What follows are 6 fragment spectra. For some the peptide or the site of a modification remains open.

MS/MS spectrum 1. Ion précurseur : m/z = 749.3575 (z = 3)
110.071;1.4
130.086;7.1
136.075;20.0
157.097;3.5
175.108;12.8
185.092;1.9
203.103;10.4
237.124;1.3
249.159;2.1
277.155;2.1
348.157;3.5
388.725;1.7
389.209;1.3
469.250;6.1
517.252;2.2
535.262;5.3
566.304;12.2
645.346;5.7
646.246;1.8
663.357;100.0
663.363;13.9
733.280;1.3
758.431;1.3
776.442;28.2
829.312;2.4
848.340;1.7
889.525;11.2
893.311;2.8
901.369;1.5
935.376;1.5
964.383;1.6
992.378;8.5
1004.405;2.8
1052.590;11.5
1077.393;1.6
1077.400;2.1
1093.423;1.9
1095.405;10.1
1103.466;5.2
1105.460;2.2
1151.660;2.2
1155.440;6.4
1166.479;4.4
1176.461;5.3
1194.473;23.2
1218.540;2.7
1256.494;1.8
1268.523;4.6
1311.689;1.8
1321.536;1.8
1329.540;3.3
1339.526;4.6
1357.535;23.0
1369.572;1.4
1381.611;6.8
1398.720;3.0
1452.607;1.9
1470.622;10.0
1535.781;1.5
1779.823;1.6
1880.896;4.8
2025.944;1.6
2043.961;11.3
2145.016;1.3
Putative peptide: TTYTDEHSC(cam)VYILPPHGQK
ID confidence: 99%
Modifications: carbamidomethylation on C9
Source protein: Salivary lipocalin (TSGP1, F6K8G8)
Precursor neutral mass: 2245.051 Da
Peak labels:
immonium H 110.071
y1-NH3 130.086
immonium Y 136.075
a2 175.108
b2-H2O 185.092
b2 203.103
int YI-CO 249.159
int YI 277.155
b3-H2O 348.157
y7 2+ 388.725
y4 469.250
int PPHGQ 517.252
y5 566.304
y6 663.357
y7 776.442
b7 848.340
y8 889.525
b8 935.376
y9 1052.590
b9-H2O 1077.393
b9 1095.405
y10 1151.660
a10 1166.479
b10-H2O 1176.461
b10 1194.473
y11 1311.689
a11 1329.540
b11-H2O 1339.526
b11 1357.535
y12 1398.720
b12-H2O 1452.607
b12 1470.622
y13 1535.781
y16 1880.896
y17-H2O 2025.944
y17 2043.961
y18 2145.016

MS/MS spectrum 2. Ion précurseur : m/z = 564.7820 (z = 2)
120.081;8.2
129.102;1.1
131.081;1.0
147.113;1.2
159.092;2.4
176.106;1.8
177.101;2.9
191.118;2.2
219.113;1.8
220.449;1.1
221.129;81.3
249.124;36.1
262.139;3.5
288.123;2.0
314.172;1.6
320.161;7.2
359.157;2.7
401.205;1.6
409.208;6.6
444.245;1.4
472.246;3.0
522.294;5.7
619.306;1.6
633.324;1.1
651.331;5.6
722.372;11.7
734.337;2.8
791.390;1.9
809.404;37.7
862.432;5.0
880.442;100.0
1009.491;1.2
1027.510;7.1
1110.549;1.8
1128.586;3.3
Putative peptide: TFASAELFDK
ID confidence: 99%
Modifications: none
Precursor neutral mass: 1127.549 Da
Peak labels:
immonium F 120.081
y1-H2O 129.102
y1 147.113
int FA-CO 191.118
int FA 219.113
a2 221.129
b2 249.124
y2 262.139
int AEL 314.172
b3 320.161
int ASAE 359.157
int SAEL 401.205
y3 409.208
y4 522.294
y5-H2O 633.324
y5 651.331
y6 722.372
y7-H2O 791.390
y7 809.404
y8-H2O 862.432
y8 880.442
y9-H2O 1009.491
y9 1027.510

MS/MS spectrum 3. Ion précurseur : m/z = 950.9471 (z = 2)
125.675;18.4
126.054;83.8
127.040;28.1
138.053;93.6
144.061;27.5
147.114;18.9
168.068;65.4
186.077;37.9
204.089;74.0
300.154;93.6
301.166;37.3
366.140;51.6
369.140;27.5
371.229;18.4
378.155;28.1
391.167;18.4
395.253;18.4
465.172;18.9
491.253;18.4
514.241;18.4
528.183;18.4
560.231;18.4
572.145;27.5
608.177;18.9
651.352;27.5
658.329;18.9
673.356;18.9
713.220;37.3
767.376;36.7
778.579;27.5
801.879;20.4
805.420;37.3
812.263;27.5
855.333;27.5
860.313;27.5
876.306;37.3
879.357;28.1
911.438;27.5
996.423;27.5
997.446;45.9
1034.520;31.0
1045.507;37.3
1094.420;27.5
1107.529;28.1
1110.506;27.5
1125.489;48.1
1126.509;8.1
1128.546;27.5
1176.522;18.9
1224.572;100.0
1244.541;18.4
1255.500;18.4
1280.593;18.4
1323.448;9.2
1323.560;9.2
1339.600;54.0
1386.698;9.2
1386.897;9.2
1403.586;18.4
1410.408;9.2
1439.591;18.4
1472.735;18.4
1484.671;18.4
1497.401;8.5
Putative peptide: GELVYDVQSHDC(cam)HITK
ID confidence: 99%
Modifications: carbamidomethylation on C12
Source protein: Moubatin (Q04669)
Precursor neutral mass: 1899.880 Da
Peak labels:
y1 147.114
b3 300.154
y5 658.329
y8 997.446
b10-H2O 1110.506
y10 1224.572
y11 1339.600
b12 1403.586

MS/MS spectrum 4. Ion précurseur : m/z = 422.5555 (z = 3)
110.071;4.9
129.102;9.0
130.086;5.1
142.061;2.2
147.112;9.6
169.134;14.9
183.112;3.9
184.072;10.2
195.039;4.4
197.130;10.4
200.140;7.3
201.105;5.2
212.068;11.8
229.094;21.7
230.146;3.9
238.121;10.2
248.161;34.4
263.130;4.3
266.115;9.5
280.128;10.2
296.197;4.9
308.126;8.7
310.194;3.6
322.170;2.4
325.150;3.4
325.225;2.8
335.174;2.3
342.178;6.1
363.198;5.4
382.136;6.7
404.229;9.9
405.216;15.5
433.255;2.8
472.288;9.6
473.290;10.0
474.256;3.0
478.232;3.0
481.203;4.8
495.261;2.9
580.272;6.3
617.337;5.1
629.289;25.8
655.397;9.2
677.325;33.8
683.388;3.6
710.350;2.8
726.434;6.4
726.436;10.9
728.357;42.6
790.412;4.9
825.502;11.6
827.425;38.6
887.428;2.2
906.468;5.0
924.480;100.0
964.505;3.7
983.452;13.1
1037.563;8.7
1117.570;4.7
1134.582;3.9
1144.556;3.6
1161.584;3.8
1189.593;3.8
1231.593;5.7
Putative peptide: NNLPVVHEDTK
ID confidence: 99%
Modifications: none
Source protein: Vitellogenin-1 (A0A1Z5LIL2)
Precursor neutral mass: 1264.645 Da
Peak labels:
immonium H 110.071
y1-H2O 129.102
y1-NH3 130.086
y1 147.112
int PV-CO 169.134
int PV 197.130
b2-NH3 212.068
b2 229.094
y2 248.161
int PVV 296.197
b3-NH3 325.150
b3 342.178
int HED 382.136
y7-H2O 2+ 405.216
int PVVH 433.255
int VHED 481.203
y5 629.289
int PVVHED 677.325
y6-H2O 710.350
y6 728.357
y7 827.425
y8-H2O 906.468
y8 924.480
y9 1037.563
y10-NH3 1134.582

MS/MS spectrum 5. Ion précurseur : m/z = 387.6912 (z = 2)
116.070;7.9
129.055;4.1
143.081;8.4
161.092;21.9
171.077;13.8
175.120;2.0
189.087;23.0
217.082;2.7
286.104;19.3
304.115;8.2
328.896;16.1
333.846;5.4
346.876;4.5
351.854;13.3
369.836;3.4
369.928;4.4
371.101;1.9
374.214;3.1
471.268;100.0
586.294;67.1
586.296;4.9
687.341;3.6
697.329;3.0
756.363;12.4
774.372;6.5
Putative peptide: STDPQAR
ID confidence: 90%
Modifications: none
Source protein: Moubatin (Q04669)
Precursor neutral mass: 773.368 Da
Peak labels:
a2 161.092
b2-H2O 171.077
y1 175.120
b2 189.087
int TD 217.082
b3-H2O 286.104
b3 304.115
y3 374.214
y4 471.268
y5 586.294
y6 687.341
p 774.372

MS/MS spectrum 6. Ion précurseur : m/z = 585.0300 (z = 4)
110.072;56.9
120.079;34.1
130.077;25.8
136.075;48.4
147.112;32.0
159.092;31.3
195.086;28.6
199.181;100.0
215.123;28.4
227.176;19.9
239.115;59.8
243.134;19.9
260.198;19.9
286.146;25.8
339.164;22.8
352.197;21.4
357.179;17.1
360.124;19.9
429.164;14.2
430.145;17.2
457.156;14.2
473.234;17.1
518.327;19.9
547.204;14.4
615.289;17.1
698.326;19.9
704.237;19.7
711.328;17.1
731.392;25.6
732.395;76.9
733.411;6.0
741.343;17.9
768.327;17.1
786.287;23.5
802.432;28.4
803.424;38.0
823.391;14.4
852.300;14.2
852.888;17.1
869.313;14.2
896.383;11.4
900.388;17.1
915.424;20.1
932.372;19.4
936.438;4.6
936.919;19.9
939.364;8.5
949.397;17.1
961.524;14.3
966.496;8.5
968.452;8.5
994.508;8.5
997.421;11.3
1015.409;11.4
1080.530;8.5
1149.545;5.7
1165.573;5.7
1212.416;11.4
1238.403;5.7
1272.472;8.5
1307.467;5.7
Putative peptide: unassigned
Precursor neutral mass: 2336.091 Da

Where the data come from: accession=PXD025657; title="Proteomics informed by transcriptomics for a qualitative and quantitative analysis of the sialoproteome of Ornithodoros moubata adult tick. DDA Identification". The sample was taken from Ornithodoros moubata. Saliva of adult Ornithodoros moubata ticks was analysed separately for females and males to characterise the salivary proteome. Three biological replicate saliva pools per sex were run by label-free DDA LC-MS/MS. Cleaved with trypsin. Instrument | TripleTOF 6600.